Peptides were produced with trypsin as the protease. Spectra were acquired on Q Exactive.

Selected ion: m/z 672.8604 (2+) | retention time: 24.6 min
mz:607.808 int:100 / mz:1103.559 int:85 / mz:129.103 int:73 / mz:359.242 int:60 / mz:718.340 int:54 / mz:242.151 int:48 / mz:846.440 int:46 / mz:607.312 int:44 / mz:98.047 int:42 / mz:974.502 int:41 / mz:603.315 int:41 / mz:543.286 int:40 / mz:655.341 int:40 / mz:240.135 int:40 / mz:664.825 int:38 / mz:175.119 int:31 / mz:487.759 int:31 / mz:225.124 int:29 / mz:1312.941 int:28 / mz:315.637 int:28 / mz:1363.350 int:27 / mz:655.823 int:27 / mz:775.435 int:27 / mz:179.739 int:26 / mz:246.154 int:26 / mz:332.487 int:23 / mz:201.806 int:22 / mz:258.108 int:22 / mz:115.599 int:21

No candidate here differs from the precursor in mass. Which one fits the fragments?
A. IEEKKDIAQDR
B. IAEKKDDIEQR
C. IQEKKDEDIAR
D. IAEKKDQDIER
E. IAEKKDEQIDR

The peptide is IQEKKDEDIAR (C).

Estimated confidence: firm, 99%
Labelled peaks: 175.12 is y(1), 246.15 is y(2), 359.24 is y(3), 603.32 is y(5), 718.34 is y(6), 846.44 is y(7), 487.76 is y(8)^2+, 1103.56 is y(9), 242.15 is b(2), 543.29 is y(9)-H2O^2+, 607.31 is y(10)-H2O^2+, 607.81 is y(10)-NH3^2+, 225.12 is b(2)-NH3, 258.11 is internal QE